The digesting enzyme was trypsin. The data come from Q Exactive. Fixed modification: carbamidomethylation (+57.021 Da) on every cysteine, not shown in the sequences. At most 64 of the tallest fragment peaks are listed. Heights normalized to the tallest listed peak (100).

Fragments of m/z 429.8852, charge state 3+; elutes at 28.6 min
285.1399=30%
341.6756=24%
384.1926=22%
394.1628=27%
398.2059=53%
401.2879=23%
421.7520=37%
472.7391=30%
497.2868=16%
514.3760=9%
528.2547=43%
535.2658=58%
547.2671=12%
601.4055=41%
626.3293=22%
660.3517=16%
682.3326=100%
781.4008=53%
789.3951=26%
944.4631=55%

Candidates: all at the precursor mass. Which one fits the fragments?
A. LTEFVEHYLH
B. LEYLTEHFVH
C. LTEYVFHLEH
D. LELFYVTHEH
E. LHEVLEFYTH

Selected: C, LTEYVFHLEH. A count of matched b and y ions gives 3 for A, 0 for B, 7 for C, 0 for D and 0 for E.

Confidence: firm
Identified fragments:
y5	682.3326
y4	535.2658
y7	944.4631
y6	781.4008
y3	398.2059
y8-H2O 2+	528.2547
y7 2+	472.7391
internal TEY	394.1628
y5 2+	341.6756
internal VFHL	497.2868
internal YVFH	547.2671